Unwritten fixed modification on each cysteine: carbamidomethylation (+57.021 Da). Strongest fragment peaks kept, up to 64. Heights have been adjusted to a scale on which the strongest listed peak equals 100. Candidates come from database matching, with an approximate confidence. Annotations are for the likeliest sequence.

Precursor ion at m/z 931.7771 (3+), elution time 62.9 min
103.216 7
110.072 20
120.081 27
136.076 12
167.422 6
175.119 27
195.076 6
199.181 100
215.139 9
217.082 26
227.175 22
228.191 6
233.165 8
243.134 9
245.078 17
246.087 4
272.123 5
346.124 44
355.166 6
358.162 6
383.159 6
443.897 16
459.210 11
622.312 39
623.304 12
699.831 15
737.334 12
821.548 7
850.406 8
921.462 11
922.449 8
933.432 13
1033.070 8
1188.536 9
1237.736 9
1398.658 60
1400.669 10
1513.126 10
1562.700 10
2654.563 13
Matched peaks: 175.119 -> y1 +R, 622.312 -> y4 +FYH, 737.334 -> y5 +D, 850.406 -> y6 +I, 921.462 -> y7 +A, 1398.658 -> y11, 699.831 -> y11²⁺, 227.175 -> b2 +II, 199.181 -> a2, 215.139 -> int. IT, 217.082 -> int. TD, 243.134 -> int. EI, 245.078 -> int. DE, 272.123 -> int. DGV, 346.124 -> int. TDE, 358.162 -> int. DEI, 459.210 -> int. ITDE, 110.072 -> imm. H, 120.081 -> imm. F, 136.076 -> imm. Y
ID: IITDEIEDGVFYPNHEAIDFYHR (probable)
Mods: none; Chemical formula: C128H181N31O40; Theoretical neutral mass: 2792.3082 Da; Precursor error: +0.5 ppm; Backbone bonds with an ion: 7 of 22; Neutral mass: 2792.309 Da

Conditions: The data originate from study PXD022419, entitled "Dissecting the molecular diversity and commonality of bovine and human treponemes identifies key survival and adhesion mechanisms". Experimental condition: material: cell pellet. The protein sample was treated with trypsin for digestion. The measurements were made on Q Exactive.